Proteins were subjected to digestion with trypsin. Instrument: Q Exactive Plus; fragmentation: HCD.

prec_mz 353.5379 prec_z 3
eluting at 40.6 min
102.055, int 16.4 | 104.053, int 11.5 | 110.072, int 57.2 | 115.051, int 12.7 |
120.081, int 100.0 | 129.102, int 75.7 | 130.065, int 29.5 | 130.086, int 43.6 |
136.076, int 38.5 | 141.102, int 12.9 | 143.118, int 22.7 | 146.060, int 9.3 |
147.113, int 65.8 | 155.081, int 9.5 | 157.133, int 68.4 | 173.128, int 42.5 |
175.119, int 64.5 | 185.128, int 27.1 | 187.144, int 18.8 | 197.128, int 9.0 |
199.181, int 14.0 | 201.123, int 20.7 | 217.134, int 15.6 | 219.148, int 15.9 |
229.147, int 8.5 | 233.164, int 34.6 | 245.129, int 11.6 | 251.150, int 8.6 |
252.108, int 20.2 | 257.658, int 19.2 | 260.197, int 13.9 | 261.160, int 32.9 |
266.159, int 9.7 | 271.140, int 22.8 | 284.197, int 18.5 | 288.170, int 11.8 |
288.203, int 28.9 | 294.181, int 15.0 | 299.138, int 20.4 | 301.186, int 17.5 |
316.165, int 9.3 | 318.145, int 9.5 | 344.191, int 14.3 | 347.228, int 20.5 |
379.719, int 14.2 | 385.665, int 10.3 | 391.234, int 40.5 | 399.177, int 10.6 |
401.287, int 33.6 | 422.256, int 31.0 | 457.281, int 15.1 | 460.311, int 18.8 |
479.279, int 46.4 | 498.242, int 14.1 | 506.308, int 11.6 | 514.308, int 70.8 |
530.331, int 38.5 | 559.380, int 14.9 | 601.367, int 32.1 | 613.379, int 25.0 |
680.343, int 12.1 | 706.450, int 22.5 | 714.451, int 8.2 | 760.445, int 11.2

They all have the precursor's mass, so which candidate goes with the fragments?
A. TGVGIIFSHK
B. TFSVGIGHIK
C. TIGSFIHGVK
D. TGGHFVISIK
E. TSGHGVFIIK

Candidate D. Tally of matched b and y ions: 2 for A, 3 for B, 2 for C, 8 for D and 4 for E.

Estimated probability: 99%
Fragment assignments:
147.113: y1
260.197: y2
347.228: y3
460.311: y4
559.380: y5
706.450: y6
422.256: y7 2+
479.279: y9 2+
129.102: y1-H2O
130.086: y1-NH3
252.108: internal GGH
399.177: internal GGHF
110.072: immonium H
120.081: immonium F